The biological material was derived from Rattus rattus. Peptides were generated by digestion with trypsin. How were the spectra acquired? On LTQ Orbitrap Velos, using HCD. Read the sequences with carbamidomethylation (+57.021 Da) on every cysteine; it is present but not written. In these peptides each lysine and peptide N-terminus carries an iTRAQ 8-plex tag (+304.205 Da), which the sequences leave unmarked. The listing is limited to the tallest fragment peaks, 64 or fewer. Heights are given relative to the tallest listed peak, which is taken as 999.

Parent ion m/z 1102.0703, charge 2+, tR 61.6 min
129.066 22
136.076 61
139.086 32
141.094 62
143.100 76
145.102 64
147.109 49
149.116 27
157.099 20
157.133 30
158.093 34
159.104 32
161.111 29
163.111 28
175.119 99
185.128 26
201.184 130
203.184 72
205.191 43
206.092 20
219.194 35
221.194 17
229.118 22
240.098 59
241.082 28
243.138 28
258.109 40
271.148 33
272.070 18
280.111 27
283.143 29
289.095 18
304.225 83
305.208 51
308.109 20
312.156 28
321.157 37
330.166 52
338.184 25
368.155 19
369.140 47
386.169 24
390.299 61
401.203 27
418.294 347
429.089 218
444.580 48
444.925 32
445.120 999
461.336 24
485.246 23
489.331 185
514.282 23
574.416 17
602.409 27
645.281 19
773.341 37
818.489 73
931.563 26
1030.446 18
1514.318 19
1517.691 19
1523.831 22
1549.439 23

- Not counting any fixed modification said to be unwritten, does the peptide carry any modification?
  No.

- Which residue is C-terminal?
  Arginine, symbol R.

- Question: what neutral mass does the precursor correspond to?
  2202.126 Da, calculated as (m/z − 1.00728) × 2.

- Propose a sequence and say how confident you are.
  LALTDILEQEQCFYR
Probability: 99%
Runners-up: n/a

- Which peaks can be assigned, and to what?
  175.119: y1
338.184: y2
485.246: y3
645.281: y4
773.341: y5
1030.446: y7
418.294: b1
489.331: b2
602.409: b3
818.489: b5
931.563: b6
158.093: y1-NH3
321.157: y2-NH3
390.299: a1
461.336: a2
574.416: a3
312.156: internal-LTD-H2O
330.166: internal-LTD
368.155: internal-QEQ-H2O
386.169: internal-QEQ
401.203: internal-ALTD
136.076: Imm-Y
305.208: cleaved tag

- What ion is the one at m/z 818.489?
  Identity of m/z 818.489: b5 - the first 5 residues (LALTD), charge 1+.

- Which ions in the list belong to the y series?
  y1, y2, y3, y4, y5 and y7.

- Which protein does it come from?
  Transcription initiation factor TFIID subunit 2 (Taf2, F1LNY6, Rattus norvegicus), residues 679 to 693.